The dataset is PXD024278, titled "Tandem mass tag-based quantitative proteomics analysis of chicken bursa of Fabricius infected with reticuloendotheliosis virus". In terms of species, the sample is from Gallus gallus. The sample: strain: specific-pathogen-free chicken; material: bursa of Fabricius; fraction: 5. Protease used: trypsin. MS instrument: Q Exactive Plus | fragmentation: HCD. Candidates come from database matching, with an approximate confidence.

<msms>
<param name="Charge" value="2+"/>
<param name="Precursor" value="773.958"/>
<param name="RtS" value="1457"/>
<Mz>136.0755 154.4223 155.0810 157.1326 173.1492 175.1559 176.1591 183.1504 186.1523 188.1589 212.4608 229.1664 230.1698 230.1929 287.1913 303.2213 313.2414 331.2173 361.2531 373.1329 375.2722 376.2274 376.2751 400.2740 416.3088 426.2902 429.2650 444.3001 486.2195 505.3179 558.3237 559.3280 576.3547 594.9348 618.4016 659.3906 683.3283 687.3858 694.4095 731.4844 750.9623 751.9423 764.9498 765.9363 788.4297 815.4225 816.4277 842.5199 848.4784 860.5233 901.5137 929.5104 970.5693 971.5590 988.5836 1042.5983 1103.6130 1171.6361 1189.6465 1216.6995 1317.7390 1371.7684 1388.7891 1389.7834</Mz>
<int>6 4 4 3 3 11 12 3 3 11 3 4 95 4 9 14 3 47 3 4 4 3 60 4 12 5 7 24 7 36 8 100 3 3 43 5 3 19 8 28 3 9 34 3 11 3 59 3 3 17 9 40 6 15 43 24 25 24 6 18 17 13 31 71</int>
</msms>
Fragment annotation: [(376.2751, "y1"), (505.3179, "y2"), (618.4016, "y3"), (731.4844, "y4"), (860.5233, "y5"), (988.5836, "y6"), (1103.6130, "y7"), (1216.6995, "y8"), (331.2173, "b1"), (444.3001, "b2"), (559.3280, "b3"), (687.3858, "b4"), (816.4277, "b5"), (929.5104, "b6"), (1042.5983, "b7"), (1171.6361, "b8"), (842.5199, "y5-H2O"), (970.5693, "y6-H2O"), (971.5590, "y6-NH3"), (426.2902, "b2-H2O"), (303.2213, "a1"), (416.3088, "a2"), (659.3906, "a4"), (788.4297, "a5"), (901.5137, "a6"), (764.9498, "precursor-H2O^2+"), (373.1329, "int. DQE"), (486.2195, "int. IDQE"), (230.1698, "cleaved tag")]
Proposed peptide: [TMT6plex]-TIDQEILEK[TMT6plex]
Certainty: very strong, 99%
Modified residues: a TMT 6/10/11-plex tag on the N-terminus and a TMT 6/10/11-plex tag on K9 | Calculated mass: 1545.9020 Da | Matched intensity: 74% | Backbone bonds with an ion: 8 of 8 | Source protein: N-acetylglucosamine-6-sulfatase (GNS, F1NI04) | Location: 478-486 | Taxon: Gallus gallus | Measured neutral mass: 1545.901 Da | Order not shown by the fragments: none